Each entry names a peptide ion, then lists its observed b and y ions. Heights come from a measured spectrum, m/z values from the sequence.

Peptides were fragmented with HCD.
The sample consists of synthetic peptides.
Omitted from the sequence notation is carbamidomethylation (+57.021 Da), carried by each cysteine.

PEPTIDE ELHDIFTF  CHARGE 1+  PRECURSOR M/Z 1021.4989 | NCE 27
(380.1928,31) (b3)
(495.2198,98) (b4)
(608.3038,100) (b5)
(755.3723,63) (b6)
(779.3723,24) (y6)
(856.4199,30) (b7)
(892.4564,7) (y7)

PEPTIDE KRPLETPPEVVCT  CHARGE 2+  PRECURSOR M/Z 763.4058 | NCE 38
(120.0655,16) (y1)
(280.0962,90) (y2)
(285.2033,20) (b2)
(379.1646,3) (y3)
(411.7452,24) (b7 2+)
(460.2716,20) (b8 2+)
(524.7929,47) (b9 2+)
(574.3271,25) (b10 2+)
(623.8613,5) (b11 2+)
(624.3828,24) (b5)
(725.4304,33) (b6)
(801.3811,10) (y7)
(822.4832,12) (b7)
(1048.5786,100) (b9)
(1147.6470,36) (b10)
(1246.7155,15) (b11)

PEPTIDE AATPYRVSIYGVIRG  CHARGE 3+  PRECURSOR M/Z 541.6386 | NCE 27
(143.0815,10) (b2)
(232.1404,1) (y2)
(244.1292,11) (b3)
(332.6925,9) (y6 2+)
(345.2245,5) (y3)
(444.2929,3) (y4)
(501.3144,31) (y5)
(560.3353,1) (y10 2+)
(641.8669,8) (y11 2+)
(664.3777,21) (y6)
(690.3933,100) (y12 2+)
(740.9172,26) (y13 2+)
(776.4357,4) (y14 2+)
(777.4617,3) (y7)
(846.4468,2) (b8)
(864.4938,1) (y8)
(959.5309,3) (b9)

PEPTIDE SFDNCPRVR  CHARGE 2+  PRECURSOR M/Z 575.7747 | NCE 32
(175.1190,20) (y1)
(235.1077,11) (b2)
(264.1743,3) (y4 2+)
(274.1874,4) (y2)
(344.1896,5) (y5 2+)
(350.1347,6) (b3)
(401.2111,100) (y6 2+)
(430.2885,1) (y3)
(458.7245,11) (y7 2+)
(464.1776,5) (b4)
(527.3412,8) (y4)
(532.2587,5) (y8 2+)
(624.2083,3) (b5)
(687.3719,2) (y5)
(801.4148,2) (y6)
(877.3621,5) (b7)
(916.4418,3) (y7)
(976.4305,5) (b8)

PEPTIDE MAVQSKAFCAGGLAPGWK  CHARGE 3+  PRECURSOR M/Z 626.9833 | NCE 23
(147.1128,37) (y1)
(203.0849,70) (b2)
(302.1533,26) (b3)
(430.2119,20) (b4)
(487.2664,57) (y4)
(508.7527,17) (y10 2+)
(512.2411,32) (b9 2+)
(558.3035,46) (y5)
(617.8055,68) (y12 2+)
(661.3232,17) (b13 2+)
(716.3760,17) (b7)
(725.3690,61) (y14 2+)
(728.4090,34) (y7)
(785.4304,75) (y8)
(789.3983,95) (y15 2+)
(838.9325,100) (y16 2+)
(856.4676,37) (y9)
(863.4444,23) (b8)
(874.4510,43) (y17 2+)

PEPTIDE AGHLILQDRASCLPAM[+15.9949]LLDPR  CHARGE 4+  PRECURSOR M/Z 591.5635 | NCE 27
(175.1190,3) (y1)
(250.6450,1) (y4 2+)
(266.1248,4) (b3)
(272.1717,100) (y2)
(307.1870,1) (y5 2+)
(379.2088,4) (b4)
(380.7047,2) (y6 2+)
(387.1987,5) (y3)
(441.5593,1) (b12 3+)
(464.7497,6) (y8 2+)
(479.2540,2) (b13 3+)
(492.2929,5) (b5)
(500.2827,11) (y4)
(502.7854,1) (b9 2+)
(505.9305,1) (y13 3+)
(511.6049,4) (b14 3+)
(535.2839,5) (b15 3+)
(538.3040,1) (b10 2+)
(581.8200,4) (b11 2+)
(584.2958,5) (b16 3+)
(605.3770,2) (b6)
(613.3668,19) (y5)
(621.9904,1) (b17 3+)
(661.8353,40) (b12 2+)
(662.3484,27) (y17 3+)
(718.3774,49) (b13 2+)
(730.3784,1) (b20 3+)
(733.4355,3) (b7)
(760.4022,12) (y6)
(766.9037,3) (b14 2+)
(802.4223,25) (b15 2+)
(831.4393,5) (y7)
(848.4625,1) (b8)
(875.9400,13) (b16 2+)
(928.4921,6) (y8)
(932.4821,2) (b17 2+)
(1004.5636,1) (b9)
(1075.6007,1) (b10)
(1162.6327,1) (b11)
(1322.6633,1) (b12)
(1435.7474,2) (b13)

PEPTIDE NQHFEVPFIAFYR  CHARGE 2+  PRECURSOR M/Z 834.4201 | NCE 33
(175.1190,9) (y1)
(243.1088,9) (b2)
(338.1823,3) (y2)
(380.1677,40) (b3)
(457.2502,1) (y7 2+)
(485.2507,8) (y3)
(500.2378,1) (b8 2+)
(527.2361,12) (b4)
(556.2878,9) (y4)
(556.7798,1) (b9 2+)
(592.2984,1) (b10 2+)
(656.2787,20) (b5)
(669.3719,4) (y5)
(713.3693,36) (y11 2+)
(755.3471,13) (b6)
(777.3986,1) (y12 2+)
(816.4403,4) (y6)
(852.3999,1) (b7)
(913.4930,100) (y7)
(999.4683,1) (b8)
(1012.5615,31) (y8)
(1112.5524,1) (b9)
(1141.6040,54) (y9)
(1183.5895,1) (b10)
(1288.6725,65) (y10)
(1425.7313,16) (y11)

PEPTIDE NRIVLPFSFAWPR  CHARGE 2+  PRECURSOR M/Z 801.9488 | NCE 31
(175.1190,31) (y1)
(271.1513,51) (b2)
(272.1717,88) (y2)
(483.3038,10) (b4)
(596.3879,28) (b5)
(666.3666,7) (b11 2+)
(1007.5098,100) (y8)
(1120.5939,47) (y9)
(1145.6466,33) (b10)
(1219.6622,34) (y10)
(1331.7260,41) (b11)
(1332.7463,78) (y11)

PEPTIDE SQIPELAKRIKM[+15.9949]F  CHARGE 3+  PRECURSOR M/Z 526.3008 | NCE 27
(166.0863,7) (y1)
(216.0979,47) (b2)
(313.1216,1) (y2)
(329.1819,7) (b3)
(441.2166,1) (y3)
(455.2706,1) (y7 2+)
(511.8126,2) (y8 2+)
(554.3007,1) (y4)
(576.3339,2) (y9 2+)
(624.8603,100) (y10 2+)
(632.8904,1) (b11 2+)
(681.4023,40) (y11 2+)
(710.4018,1) (y5)
(745.4316,1) (y12 2+)
(838.4968,1) (y6)
(867.4935,1) (b8)
(909.5339,1) (y7)
(1022.6179,1) (y8)
(1151.6605,1) (y9)

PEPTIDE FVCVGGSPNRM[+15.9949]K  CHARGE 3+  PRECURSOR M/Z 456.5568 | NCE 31
(147.1128,6) (y1)
(247.1441,33) (b2)
(294.1482,4) (y2)
(331.1761,17) (y5 2+)
(374.6922,5) (y6 2+)
(403.2029,5) (y7 2+)
(407.1747,12) (b3)
(431.7136,64) (y8 2+)
(450.2493,4) (y3)
(481.2478,41) (y9 2+)
(561.2631,100) (y10 2+)
(610.7974,16) (y11 2+)
(620.2861,2) (b6)
(661.3450,38) (y5)
(748.3770,7) (y6)
(805.3985,14) (y7)
(862.4200,86) (y8)
(961.4884,10) (y9)

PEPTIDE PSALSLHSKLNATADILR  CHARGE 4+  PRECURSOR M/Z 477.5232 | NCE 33
(175.1190,20) (y1)
(185.0921,12) (b2)
(201.1472,1) (y3 2+)
(256.1292,11) (b3)
(258.6606,1) (y4 2+)
(288.2030,21) (y2)
(294.1792,2) (y5 2+)
(344.7030,2) (y6 2+)
(353.6978,6) (b7 2+)
(369.2133,6) (b4)
(383.5523,1) (b11 3+)
(397.2138,2) (b8 2+)
(401.2348,5) (y11 3+)
(401.2871,47) (y3)
(407.2313,3) (b12 3+)
(440.9138,7) (b13 3+)
(446.9211,8) (y12 3+)
(456.2453,8) (b5)
(461.2613,5) (b9 2+)
(464.5929,1) (b14 3+)
(484.6158,1) (y13 3+)
(493.7851,1) (y9 2+)
(502.9352,3) (b15 3+)
(513.6265,3) (y14 3+)
(516.3140,72) (y4)
(517.8033,5) (b10 2+)
(551.3212,11) (y15 3+)
(557.8326,2) (y10 2+)
(569.3293,9) (b6)
(574.8248,5) (b11 2+)
(575.0002,4) (y16 3+)
(587.3511,100) (y5)
(601.3486,11) (y11 2+)
(604.0109,10) (y17 3+)
(610.3433,6) (b12 2+)
(660.8671,7) (b13 2+)
(669.8781,15) (y12 2+)
(688.3988,36) (y6)
(696.3857,3) (b14 2+)
(706.3882,2) (b7)
(726.4201,3) (y13 2+)
(753.8992,2) (b15 2+)
(759.4359,11) (y7)
(769.9361,10) (y14 2+)
(810.4412,1) (b16 2+)
(826.4781,4) (y15 2+)
(873.4789,7) (y8)
(921.5153,1) (b9)
(986.5629,5) (y9)
(1114.6578,2) (y10)
(1201.6899,2) (y11)